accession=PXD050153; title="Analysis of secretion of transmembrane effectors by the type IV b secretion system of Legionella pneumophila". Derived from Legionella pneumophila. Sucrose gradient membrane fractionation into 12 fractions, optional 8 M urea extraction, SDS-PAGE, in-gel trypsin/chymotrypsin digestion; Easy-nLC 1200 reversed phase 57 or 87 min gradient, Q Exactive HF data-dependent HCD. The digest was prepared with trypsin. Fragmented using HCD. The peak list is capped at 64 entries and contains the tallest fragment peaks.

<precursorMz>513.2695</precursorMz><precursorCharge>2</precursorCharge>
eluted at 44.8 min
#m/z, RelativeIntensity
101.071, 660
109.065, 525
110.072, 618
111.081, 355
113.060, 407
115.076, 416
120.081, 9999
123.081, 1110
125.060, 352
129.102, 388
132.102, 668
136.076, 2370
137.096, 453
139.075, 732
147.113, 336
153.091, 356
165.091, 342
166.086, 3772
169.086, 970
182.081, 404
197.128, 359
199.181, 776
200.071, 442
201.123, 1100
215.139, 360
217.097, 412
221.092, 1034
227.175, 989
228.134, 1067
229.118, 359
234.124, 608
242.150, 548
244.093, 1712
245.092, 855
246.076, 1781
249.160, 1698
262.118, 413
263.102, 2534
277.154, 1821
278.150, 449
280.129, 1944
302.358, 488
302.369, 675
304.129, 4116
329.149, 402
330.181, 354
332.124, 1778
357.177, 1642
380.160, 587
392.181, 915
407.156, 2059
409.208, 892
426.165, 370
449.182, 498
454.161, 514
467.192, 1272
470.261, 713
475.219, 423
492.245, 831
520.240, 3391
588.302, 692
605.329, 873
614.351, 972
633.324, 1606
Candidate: IYDQIINF
Assignment confidence: 0.99
Modifications: none
Elemental formula: C49H72N10O14
Cleavages seen: 6 of 7
Precursor neutral mass: 1024.524 Da
Cleavage: one end was not made by the enzyme
Residues whose order the peaks leave open: I1-Y2
Peak labels: F immonium 120.081 | y1 166.086 | b4 520.240 | y2-17 263.102 | Y immonium 136.076 | int(YDQ) 407.156 | y2 280.129 | b2 277.154 | int(DQ) 244.093 | a2 249.160 | int(DQI) 357.177 | b5 633.324 | int(IN) 228.134 | int(II) 227.175 | b3 392.181 | a5 605.329 | a4 492.245 | int(II-28) 199.181 | int(DQII) 470.261 | Q immonium 101.071 | int(QI) 242.150 | y2-18 262.118